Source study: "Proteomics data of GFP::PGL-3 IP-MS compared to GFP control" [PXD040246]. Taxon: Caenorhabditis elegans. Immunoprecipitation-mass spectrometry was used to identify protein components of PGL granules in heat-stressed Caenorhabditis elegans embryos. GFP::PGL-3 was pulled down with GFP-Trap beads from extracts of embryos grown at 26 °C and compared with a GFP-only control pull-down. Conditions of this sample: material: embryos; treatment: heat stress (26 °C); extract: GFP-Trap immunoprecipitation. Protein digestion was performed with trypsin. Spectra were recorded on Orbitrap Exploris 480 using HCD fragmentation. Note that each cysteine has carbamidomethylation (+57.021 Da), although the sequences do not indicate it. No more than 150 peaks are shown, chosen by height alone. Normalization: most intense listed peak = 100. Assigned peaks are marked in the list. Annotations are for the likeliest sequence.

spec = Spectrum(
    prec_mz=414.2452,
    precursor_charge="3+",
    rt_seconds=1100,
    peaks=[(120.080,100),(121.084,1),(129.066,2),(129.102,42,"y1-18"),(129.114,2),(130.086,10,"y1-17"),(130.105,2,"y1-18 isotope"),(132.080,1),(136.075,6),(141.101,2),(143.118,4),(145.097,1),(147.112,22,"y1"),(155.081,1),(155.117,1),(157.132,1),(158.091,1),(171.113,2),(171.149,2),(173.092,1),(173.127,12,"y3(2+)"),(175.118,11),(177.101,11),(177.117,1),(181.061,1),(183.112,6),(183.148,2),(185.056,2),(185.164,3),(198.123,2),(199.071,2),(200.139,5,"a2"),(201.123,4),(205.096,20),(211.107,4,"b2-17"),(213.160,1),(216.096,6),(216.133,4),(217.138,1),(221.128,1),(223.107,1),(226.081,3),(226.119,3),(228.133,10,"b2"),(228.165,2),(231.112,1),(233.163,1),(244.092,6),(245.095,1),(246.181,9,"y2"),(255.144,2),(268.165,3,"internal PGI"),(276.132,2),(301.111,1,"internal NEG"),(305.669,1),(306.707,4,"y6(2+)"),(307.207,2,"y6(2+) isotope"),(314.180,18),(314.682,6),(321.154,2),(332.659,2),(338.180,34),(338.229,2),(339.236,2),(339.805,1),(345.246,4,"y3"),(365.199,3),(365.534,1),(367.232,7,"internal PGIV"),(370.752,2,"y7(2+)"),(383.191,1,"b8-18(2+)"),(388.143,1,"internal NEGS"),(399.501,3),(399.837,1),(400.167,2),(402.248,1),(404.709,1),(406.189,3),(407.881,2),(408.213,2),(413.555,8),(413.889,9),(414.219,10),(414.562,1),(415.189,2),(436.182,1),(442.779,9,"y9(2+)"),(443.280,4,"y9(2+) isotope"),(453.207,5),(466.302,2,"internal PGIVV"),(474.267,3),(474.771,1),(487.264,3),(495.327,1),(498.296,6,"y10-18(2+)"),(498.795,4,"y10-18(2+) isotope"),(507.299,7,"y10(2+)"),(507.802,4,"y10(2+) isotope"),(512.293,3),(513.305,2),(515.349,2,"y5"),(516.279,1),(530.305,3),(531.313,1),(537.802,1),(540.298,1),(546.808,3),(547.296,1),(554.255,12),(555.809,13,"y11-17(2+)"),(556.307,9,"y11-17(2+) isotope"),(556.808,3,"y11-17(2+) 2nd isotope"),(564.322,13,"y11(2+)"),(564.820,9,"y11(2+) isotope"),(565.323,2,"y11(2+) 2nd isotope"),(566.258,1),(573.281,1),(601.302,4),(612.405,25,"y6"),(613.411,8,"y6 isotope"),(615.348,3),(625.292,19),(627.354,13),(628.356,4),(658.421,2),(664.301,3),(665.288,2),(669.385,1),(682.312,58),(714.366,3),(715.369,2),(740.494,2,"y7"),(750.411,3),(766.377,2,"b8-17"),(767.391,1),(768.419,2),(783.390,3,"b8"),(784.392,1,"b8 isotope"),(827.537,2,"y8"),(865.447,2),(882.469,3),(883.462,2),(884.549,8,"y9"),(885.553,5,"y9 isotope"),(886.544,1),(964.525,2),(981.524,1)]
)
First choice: INEGSKPGIVVK, 99%
Modified residues: none; Theoretical neutral mass: 1239.7187 Da; Precursor error: -4.0 ppm; Intensity explained: 35%; Cleavages seen: 11 of 11; From protein: Kinesin like protein-15 (klp-15, Q9NL41); Location: 280-291; Order taken from the database: none